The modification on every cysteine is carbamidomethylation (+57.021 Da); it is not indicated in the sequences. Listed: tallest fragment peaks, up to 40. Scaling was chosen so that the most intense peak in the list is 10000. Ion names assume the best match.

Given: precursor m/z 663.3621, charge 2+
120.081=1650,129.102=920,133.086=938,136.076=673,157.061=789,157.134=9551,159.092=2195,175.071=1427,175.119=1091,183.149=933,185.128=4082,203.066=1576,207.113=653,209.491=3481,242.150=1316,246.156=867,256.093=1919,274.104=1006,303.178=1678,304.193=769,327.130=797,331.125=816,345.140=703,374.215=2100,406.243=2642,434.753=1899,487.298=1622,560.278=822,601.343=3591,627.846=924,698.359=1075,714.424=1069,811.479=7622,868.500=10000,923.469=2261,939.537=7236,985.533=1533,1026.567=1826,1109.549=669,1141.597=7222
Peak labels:
* 157.134 = a2
* 175.071 = N(deam)S-CO internal
* 175.119 = y1
* 185.128 = b2
* 203.066 = N(deam)S internal
* 242.150 = IQ internal
* 246.156 = y2
* 256.093 = N(deam)SA-H2O internal
* 274.104 = N(deam)SA internal
* 331.125 = N(deam)SAG internal
* 374.215 = y3
* 406.243 = y7^2
* 434.753 = y8^2
* 487.298 = y4
* 601.343 = y5
* 627.846 = y12^2
* 714.424 = y6
* 811.479 = y7
* 868.500 = y8
* 939.537 = y9
* 1026.567 = y10
* 1141.597 = y11
Proposed peptides:
1) ALN(deam)SAGPINIQAR [99%]
Mods: deamidation on N3 | Explained intensity: 76% | Species: Synechocystis sp. | Order not shown by the fragments: none

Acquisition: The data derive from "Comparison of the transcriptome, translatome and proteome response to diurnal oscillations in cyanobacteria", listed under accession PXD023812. Biological source: Synechocystis sp. PCC 6803 substr. GT-I. Sample details: strain: PCC 6803 substrain GT-I; material: cells; medium: BG-11; setting: turbidostat photobioreactor, artificial day-night light regime, 7% CO2. Proteins were cut into peptides with trypsin. The measurements used Q Exactive HF as the mass spectrometer and HCD for fragmentation.